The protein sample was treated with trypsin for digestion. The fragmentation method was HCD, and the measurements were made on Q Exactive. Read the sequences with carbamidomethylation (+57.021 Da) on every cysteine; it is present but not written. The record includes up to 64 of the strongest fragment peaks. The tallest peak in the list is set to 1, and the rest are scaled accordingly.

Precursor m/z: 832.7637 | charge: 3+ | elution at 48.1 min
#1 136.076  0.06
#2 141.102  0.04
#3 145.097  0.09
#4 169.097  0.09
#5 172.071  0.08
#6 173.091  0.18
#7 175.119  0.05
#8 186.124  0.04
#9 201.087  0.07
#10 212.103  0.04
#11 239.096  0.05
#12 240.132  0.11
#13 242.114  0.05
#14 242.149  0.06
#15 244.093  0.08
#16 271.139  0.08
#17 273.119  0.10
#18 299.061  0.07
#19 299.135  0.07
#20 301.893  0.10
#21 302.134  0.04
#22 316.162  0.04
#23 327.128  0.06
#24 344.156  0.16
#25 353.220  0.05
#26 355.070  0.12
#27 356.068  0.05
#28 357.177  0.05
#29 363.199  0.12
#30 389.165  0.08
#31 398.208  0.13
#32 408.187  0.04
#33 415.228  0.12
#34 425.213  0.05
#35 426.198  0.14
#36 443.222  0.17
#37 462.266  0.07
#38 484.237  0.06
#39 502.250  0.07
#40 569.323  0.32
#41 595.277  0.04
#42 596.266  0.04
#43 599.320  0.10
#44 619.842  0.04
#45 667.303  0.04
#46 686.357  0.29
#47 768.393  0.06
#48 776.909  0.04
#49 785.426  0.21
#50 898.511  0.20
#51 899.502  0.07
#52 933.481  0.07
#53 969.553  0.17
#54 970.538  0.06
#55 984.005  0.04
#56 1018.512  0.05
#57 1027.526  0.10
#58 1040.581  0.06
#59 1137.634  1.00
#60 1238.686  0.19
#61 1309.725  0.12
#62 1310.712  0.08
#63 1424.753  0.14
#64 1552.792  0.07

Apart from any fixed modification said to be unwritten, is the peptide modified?
None.

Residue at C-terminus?
Arginine (R)

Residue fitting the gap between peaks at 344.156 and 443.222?
The distance between the peaks is 99.066, which fits the residue mass of valine (V), 99.068.

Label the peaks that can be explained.
141.10 (internal-PA-CO); 145.10 (a2); 169.10 (internal-PA); 172.07 (internal-GN); 173.09 (b2); 175.12 (y1); 201.09 (internal-AE); 212.10 (b3-H2O); 240.13 (internal-PAA); 242.15 (internal-LQ); 244.09 (internal-QD); 271.14 (internal-GNV); 273.12 (internal-TGN); 302.13 (internal-TAE); 316.16 (a4); 327.13 (b4-NH3); 344.16 (b4); 353.22 (internal-PAAL); 357.18 (internal-LQD); 363.20 (y3); 389.17 (internal-STAE); 415.23 (a5); 425.21 (b5-H2O); 426.20 (b5-NH3); 443.22 (b5); 462.27 (y4); 569.32 (y11(2+)); 599.32 (y5); 619.84 (y12(2+)); 686.36 (y6); 768.39 (y7-NH3); 776.91 (y15(2+)); 785.43 (y7); 898.51 (y8); 933.48 (y18(2+)); 969.55 (y9); 984.01 (y19(2+)); 1018.51 (y20-H2O(2+)); 1027.53 (y20(2+)); 1040.58 (y10); 1137.63 (y11); 1238.69 (y12); 1309.73 (y13); 1424.75 (y14); 1552.79 (y15)

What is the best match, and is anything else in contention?
- ATGNVSTAELQDATPAALVSHVTSR: secure, 99%